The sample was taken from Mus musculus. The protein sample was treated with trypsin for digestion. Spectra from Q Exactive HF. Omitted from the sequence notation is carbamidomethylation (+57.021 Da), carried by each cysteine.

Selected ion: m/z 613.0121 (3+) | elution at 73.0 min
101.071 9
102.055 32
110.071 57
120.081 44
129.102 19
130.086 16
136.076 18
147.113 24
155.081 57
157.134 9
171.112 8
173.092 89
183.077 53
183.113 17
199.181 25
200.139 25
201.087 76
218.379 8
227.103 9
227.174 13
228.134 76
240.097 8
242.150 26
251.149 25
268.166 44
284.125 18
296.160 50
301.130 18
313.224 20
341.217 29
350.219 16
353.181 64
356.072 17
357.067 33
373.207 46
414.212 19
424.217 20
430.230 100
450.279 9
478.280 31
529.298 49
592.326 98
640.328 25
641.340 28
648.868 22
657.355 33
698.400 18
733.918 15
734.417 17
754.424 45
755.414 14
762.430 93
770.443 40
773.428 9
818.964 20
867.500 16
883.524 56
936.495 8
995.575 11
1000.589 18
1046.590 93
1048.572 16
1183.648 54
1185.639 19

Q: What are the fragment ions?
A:
147.113 → y1
373.207 → y3
430.230 → y4
529.298 → y5
657.355 → y6
770.443 → y7
883.524 → y8
1046.590 → y9
1183.648 → y10
592.326 → y10++
648.868 → y11++
698.400 → y12++
733.918 → y13++
762.430 → y14++
818.964 → y15++
201.087 → b2
129.102 → y1-H2O
130.086 → y1-NH3
640.328 → y6-NH3
183.077 → b2-H2O
296.160 → b3-H2O
353.181 → b4-H2O
424.217 → b5-H2O
773.428 → b8-H2O
936.495 → b9-H2O
102.055 → a1
173.092 → a2
155.081 → internal GP
171.112 → internal IG
199.181 → internal LL-CO
200.139 → internal QV-CO
227.103 → internal PE
227.174 → internal LL
228.134 → internal QV
242.150 → internal LQ
251.149 → internal IH
284.125 → internal GPE
301.130 → internal HY
341.217 → internal LQV
350.219 → internal VIH
414.212 → internal IHY
101.071 → imm(Q)
110.071 → imm(H)
136.076 → imm(Y)
734.417 → y13++ isotope

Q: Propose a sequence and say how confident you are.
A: EAIGAVIHYLLQVGPEK
Conf.: very high, 99%

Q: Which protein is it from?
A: Neurochondrin (Ncdn, Q9Z0E0), residues 370 to 386.

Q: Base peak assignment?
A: The signal at m/z 430.230 is annotated y4: the last 4 residues (GPEK), charge 1+.

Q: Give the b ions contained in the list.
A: b2.

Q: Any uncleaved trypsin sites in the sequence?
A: Zero missed sites.